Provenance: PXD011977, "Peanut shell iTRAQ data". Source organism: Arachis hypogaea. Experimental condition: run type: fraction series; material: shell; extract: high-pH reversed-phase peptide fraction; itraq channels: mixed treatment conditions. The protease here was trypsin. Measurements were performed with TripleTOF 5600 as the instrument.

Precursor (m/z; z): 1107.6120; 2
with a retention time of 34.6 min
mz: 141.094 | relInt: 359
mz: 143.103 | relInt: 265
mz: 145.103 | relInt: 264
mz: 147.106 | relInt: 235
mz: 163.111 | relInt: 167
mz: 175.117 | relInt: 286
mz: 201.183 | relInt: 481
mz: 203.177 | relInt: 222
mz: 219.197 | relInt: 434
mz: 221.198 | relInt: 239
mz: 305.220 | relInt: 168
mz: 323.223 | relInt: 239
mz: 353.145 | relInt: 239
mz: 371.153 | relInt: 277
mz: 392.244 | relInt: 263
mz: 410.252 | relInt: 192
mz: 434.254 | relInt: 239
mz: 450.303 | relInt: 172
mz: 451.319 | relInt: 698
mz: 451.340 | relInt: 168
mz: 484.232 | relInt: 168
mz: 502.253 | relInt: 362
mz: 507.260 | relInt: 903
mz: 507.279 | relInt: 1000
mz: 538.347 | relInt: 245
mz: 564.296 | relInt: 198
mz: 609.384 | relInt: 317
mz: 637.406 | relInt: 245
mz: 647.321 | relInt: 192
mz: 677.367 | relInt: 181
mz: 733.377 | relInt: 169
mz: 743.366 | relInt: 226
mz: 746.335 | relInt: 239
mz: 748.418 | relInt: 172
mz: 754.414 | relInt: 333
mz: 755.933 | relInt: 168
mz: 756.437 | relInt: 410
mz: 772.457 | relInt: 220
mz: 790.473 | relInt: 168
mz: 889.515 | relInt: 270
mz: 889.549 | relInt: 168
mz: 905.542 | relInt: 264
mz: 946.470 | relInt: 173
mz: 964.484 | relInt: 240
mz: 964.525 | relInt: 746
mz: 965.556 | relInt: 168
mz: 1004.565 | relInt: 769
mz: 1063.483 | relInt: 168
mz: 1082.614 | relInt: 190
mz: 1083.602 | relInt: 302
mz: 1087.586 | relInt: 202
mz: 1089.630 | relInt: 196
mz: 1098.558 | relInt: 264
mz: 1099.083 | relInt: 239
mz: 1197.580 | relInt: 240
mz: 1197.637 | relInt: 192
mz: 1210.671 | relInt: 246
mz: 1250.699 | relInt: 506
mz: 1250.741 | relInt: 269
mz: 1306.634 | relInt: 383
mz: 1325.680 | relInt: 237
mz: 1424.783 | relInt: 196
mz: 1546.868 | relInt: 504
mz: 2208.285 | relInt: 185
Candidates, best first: {"(+304.21)-SN(+0.98)GLIVDFVPEEASK(+304.21)": "99%"}
Molecular formula: C85[13C]14H160N22[15N]2O32
Precursor mass error: +2.4 ppm
Explained intensity: 34%
Order taken from the database: F8-V9, P10-E12
Ion assignments: b1 (392.244) | y1 (451.319) | b2 (507.279) | y2 (538.347) | b3 (564.296) | y3 (609.384) | b4 (677.367) | b5-18 (772.457) | b5 (790.473) | b6 (889.515) | y6 (964.525) | b7 (1004.565) | parent-17^2 (1099.083) | y8 (1210.671) | b9 (1250.699) | y9 (1325.680) | y10 (1424.783)